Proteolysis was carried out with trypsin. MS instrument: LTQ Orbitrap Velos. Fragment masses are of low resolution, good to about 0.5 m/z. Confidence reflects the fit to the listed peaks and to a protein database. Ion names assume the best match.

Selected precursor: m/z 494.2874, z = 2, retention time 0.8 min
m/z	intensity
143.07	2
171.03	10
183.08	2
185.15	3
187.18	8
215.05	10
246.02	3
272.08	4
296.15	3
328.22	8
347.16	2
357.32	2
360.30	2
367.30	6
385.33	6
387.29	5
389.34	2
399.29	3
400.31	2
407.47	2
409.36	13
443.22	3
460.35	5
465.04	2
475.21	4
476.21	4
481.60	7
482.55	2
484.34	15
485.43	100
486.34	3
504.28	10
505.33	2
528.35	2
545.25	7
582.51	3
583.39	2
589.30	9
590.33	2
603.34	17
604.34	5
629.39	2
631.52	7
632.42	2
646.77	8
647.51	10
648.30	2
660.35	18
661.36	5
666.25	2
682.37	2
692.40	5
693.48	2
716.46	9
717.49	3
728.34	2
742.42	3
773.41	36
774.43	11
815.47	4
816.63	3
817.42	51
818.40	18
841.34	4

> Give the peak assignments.
389.34  y3
504.28  y4
603.34  y5
716.46  y6
817.42  y7
409.36  y7^2+
171.03  b2
272.08  b3
385.33  b4
484.34  b5
728.34  b7
367.30  b4-H2O
143.07  a2
485.43  precursor-H2O^2+
505.33  y4 iso1
604.34  y5 iso1
717.49  y6 iso1
818.40  y7 iso1

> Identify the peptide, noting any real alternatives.
AVTLVDELK
Probability correct: 0.99
Next best: n/a

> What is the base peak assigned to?
That peak, m/z 485.43, is precursor-H2O^2+: the whole peptide after loss of water.

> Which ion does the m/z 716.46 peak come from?
Peak at m/z 716.46, assigned y6: the last 6 residues (LVDELK), charge 1+.

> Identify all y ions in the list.
y3, y4, y5, y6 and y7.

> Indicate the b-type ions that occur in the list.
b2, b3, b4, b5 and b7.